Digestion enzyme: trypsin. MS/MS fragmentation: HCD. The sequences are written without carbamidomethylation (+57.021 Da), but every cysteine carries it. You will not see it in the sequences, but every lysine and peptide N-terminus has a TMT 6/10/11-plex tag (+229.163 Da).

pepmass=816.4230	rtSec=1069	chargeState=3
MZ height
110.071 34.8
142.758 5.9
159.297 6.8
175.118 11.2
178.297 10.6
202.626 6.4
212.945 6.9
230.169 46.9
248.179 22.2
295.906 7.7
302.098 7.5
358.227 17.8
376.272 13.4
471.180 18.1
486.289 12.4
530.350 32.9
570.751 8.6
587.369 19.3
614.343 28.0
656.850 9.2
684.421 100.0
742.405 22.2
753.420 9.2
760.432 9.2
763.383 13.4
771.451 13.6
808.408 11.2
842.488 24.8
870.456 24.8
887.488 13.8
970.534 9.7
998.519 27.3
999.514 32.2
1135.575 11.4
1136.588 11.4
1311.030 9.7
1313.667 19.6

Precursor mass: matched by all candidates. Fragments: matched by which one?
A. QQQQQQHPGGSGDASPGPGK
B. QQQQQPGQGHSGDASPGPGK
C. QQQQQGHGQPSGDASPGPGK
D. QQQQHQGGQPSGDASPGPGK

Best fit: A
b and y ions matched in the spectrum: 13 for A, 11 for B, 11 for C and 10 for D.

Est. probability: 0.90
Explained peaks: imm H 110.071; cleaved tag 230.169; b1 358.227; y1 376.272; internal-PGGSGD 471.180; b2 486.289; y3 530.350; y4 587.369; b3 614.343; y5 684.421; b4 742.405; y6 771.451; y7 842.488; b5 870.456; b6 998.519; b6 isotope 999.514; b7 1135.575; b7 isotope 1136.588